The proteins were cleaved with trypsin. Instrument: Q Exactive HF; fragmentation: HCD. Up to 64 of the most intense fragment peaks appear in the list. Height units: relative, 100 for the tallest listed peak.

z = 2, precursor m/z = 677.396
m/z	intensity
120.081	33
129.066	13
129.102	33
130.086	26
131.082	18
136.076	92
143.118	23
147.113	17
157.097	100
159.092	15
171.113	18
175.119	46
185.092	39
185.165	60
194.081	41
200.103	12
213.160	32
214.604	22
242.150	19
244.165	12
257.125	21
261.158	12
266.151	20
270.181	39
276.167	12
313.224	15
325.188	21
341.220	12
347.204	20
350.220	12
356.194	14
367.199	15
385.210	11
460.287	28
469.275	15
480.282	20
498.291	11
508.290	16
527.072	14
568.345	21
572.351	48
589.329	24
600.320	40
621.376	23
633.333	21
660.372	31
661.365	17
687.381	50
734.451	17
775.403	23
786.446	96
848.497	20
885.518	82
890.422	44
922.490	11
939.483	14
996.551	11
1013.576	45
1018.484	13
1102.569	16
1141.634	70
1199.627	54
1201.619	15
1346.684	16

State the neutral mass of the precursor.
From (m/z − 1.00728) × 2 we get 1352.777 Da.

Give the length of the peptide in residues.
The peptide has 13 residues.

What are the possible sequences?
VLGAQVVDANVLR
Confidence: 99%

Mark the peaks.
175.119 = y1; 185.165 = a2; 213.160 = b2; 242.150 = int(LGA); 257.125 = int(GAQ); 270.181 = b3; 313.224 = a4; 341.220 = b4; 356.194 = int(GAQV); 385.210 = y7-NH3++; 469.275 = b5; 498.291 = y9-H2O++; 568.345 = b6; 572.351 = y5; 687.381 = y6; 786.446 = y7; 885.518 = y8; 996.551 = y9-NH3; 1013.576 = y9; 1141.634 = y11